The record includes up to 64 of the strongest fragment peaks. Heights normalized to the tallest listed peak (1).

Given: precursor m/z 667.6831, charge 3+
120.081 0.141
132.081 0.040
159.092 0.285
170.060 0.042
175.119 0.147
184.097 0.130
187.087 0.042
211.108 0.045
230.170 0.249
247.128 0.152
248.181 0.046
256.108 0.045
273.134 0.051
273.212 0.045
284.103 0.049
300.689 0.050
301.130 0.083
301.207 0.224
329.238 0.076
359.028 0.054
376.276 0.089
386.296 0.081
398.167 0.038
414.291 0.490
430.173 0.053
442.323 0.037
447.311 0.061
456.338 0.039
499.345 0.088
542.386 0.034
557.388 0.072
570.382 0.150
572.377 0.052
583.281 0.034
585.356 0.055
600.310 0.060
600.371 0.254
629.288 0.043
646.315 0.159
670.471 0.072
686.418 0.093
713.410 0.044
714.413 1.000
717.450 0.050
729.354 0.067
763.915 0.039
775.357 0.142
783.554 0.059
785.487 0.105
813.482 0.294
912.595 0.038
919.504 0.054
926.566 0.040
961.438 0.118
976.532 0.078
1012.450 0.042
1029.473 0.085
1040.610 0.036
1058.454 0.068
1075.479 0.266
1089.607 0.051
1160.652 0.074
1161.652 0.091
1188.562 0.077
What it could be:
1. [TMT6plex]-AIWNVINWENVT[Formyl]ER	0.85
2. something unlisted	0.15
Modifications: a TMT 6/10/11-plex tag on the N-terminus and formylation on T12
Elemental formula: C88[13C]4H138N23[15N]O26
Precursor error: -2.2 ppm
Backbone bonds with an ion: 10 of 13
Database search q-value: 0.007
Protein: Superoxide dismutase [Mn], mitochondrial (SOD2, P04179)
Protein positions: 203-216
Taxon: Homo sapiens
Measured neutral mass: 2000.027 Da
Stretches of unproven order: N10-E13
Annotation: b4 (714.41), b2 (414.29), b5 (813.48), Imm-W (159.09), y8 (1075.48), b3 (600.37), whole tag (230.17), b1 (301.21), y5 (646.32), y1 (175.12), y6 (775.36), y7 (961.44), a5 (785.49), a4 (686.42), internal-WN (301.13), a2 (386.30), y9 (1188.56), y8-NH3 (1058.45), internal-NWE (430.17), a3 (572.38), internal-WN-CO (273.13), a1 (273.21), y5-NH3 (629.29), b6 (926.57), b7 (1040.61)

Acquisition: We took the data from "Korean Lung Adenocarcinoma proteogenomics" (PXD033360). Species: Homo sapiens. Sample conditions: material: lung tissue; clinical group: never-smoker lung adenocarcinoma without EGFR or ALK alteration; extract: tryptic peptides, high-pH reversed-phase fraction, global proteome; fraction: 20. Proteins were digested with trypsin. Fragmentation was carried out by HCD, with Q Exactive as the instrument.